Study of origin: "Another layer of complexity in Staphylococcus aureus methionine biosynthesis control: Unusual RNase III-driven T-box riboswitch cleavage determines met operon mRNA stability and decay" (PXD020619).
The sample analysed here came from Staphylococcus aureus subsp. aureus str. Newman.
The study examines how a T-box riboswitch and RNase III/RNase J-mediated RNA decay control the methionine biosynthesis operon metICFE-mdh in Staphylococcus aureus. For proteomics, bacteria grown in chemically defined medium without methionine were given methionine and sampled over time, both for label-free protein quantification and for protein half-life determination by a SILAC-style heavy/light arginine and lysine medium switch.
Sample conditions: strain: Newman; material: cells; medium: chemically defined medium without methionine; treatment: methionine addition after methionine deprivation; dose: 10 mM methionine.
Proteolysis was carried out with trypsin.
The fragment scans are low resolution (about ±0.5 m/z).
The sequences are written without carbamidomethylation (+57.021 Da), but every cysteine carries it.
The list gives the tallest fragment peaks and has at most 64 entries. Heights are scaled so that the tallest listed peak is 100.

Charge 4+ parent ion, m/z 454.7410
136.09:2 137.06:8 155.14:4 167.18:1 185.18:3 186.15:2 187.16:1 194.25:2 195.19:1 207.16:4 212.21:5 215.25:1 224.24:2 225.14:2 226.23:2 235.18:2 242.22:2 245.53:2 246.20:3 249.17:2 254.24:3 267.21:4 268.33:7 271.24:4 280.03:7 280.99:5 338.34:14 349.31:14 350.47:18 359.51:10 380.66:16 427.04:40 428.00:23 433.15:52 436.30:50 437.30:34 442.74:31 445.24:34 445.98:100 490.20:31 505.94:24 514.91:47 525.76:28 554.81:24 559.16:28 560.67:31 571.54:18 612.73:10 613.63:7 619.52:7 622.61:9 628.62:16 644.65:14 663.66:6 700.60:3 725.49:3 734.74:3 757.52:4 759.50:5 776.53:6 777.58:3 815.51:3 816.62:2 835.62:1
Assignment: SK[Label:13C(6)15N(2)]EHANIGTIGHVDHGK[Label:13C(6)15N(2)]
How sure: 99%
Alternative assignments: none
Mods: a heavy SILAC label on K2 and a heavy SILAC label on K17 | Chemical formula: C64[13C]12H122N22[15N]4O25 | Calculated monoisotopic mass: 1814.9358 Da | Share of listed intensity explained: 28% | Protein match: Elongation factor Tu (tuf, A6QEK0) | Residues: 9-25 | Neutral mass: 1814.935 Da | Residues the ladder does not order: S1-A5, G8-I10, H12-D14
Marked peaks: 137.06: y1-H2O, 155.14: y1, 207.16: b2-NH3, 212.21: y2, 338.34: b6 2+, 349.31: y3, 490.20: b4 or b14 3+, 505.94: y10-H2O 2+, 514.91: y10 2+, 554.81: b16 3+, 559.16: b11 2+, 571.54: y11 2+, 628.62: y12 2+, 757.52: y7